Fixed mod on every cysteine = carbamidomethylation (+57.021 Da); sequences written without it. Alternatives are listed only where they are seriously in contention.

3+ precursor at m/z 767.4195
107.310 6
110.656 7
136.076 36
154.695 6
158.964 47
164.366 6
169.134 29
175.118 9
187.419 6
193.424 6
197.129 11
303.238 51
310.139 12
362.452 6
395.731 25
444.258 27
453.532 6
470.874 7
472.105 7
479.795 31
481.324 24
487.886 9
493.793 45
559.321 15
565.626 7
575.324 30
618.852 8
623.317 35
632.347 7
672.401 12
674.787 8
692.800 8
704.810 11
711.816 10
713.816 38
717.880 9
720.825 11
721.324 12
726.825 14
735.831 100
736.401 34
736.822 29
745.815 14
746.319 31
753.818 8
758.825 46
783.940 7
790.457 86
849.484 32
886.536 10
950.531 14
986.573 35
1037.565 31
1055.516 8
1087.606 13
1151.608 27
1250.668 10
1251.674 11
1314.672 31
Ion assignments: 136.076 imm Y, 169.134 int(PV-CO), 175.118 y1, 197.129 int(PV), 310.139 int(PPD), 395.731 b7 2+, 444.258 b8 2+, 481.324 b4, 493.793 b9 2+, 559.321 y5-CH4SO, 575.324 b10 2+, 623.317 y5, 632.347 b11 2+, 672.401 y6-CH4SO, 736.401 y6, 790.457 b7, 849.484 y7, 886.536 y8-CH4SO, 950.531 y8, 986.573 b9, 1037.565 y9, 1087.606 y10-CH4SO, 1151.608 y10, 1250.668 y11-CH4SO, 1251.674 y11-CH4SO M+1, 1314.672 y11
Best hit: KRPVPPDPVYNSTLLSM[Oxidation]TIR
Chance of being right: 99%
Mass error: +0.4 ppm; Intensity explained: 53%; Backbone bonds with an ion: 11 of 19; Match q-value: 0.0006; Precursor neutral mass: 2299.237 Da; Residues the ladder does not order: K1-V4, P5-D7, S16-I19

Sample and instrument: The sample under study is from Synechocystis sp. PCC 6803. Sample details: strain: FLAG-ChlG/ΔchlG/ΔhliC; genotype: FLAG-tagged ChlG, chlG deletion, hliC knockout; material: thylakoid membranes; treatment: high light (300 µmol photons m-2 s-1); time: 2 h high light; medium: BG11; extract: anti-FLAG pulldown of FLAG-ChlG complexes. Peptides were produced with trypsin as the protease. Spectra were acquired on Q Exactive HF.